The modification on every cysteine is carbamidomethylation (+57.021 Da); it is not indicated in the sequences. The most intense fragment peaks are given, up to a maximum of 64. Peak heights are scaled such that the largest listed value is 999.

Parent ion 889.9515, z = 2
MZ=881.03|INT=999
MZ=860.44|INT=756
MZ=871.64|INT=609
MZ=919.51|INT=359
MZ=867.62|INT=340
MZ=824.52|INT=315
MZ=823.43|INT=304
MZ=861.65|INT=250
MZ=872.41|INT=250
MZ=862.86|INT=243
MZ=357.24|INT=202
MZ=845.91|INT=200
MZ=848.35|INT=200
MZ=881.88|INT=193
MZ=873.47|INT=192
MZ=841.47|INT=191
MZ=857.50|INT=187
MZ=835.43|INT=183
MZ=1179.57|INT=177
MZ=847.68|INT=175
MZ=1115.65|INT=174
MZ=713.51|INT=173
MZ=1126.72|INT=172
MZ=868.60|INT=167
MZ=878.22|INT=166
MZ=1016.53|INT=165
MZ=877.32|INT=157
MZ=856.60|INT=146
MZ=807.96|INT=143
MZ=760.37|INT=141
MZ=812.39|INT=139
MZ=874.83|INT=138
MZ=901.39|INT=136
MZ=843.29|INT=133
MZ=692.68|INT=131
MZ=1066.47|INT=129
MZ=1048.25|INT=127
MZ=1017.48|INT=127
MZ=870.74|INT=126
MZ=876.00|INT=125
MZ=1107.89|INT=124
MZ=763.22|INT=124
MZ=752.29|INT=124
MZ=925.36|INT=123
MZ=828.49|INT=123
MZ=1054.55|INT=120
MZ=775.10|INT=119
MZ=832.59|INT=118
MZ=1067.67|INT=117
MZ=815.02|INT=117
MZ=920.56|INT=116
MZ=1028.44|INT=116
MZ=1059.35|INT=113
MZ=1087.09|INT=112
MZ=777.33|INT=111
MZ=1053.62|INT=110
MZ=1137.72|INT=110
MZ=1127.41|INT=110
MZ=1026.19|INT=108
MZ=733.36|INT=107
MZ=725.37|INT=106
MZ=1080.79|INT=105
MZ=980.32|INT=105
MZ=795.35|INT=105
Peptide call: EIYQTQGVFLDQPLQ [90%]
Modified residues: none
Error: -0.1 ppm
Explained intensity: 28%
Bonds covered: 5 of 14
From protein: Triacylglycerol hydrolase DDHD2 (Ddhd2, Q80Y98)
Taxon: Mus musculus
Residues whose order the peaks leave open: E1-Q6, G7-V8, D11-Q12, P13-Q15
Fragment assignments: parent-H2O 2+ 881.03 | y7 860.44 | b8 919.51 | y3 357.24 | b10 1179.57 | y6 713.51 | y9 1016.53 | b8-H2O 901.39 | b9 1066.47 | y9 isotope 1017.48 | b8 isotope 920.56

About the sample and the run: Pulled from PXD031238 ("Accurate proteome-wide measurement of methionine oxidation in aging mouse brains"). Sample: Mus musculus. The study presents a stable-isotope (16O/18O hydrogen peroxide) blocking method, MobB, to quantify low in vivo methionine oxidation proteome-wide. It was applied to brain cortices of young (6 months) and old (20 months) male mice, three animals per age, with isotope titration points and technical replicates. Sample details: strain: C57BL/6; material: brain cortex. The peptides result from digestion with trypsin. The instrument in this experiment was Orbitrap Fusion Lumos; ions were fragmented by CID. Fragment tolerance: 0.5 m/z.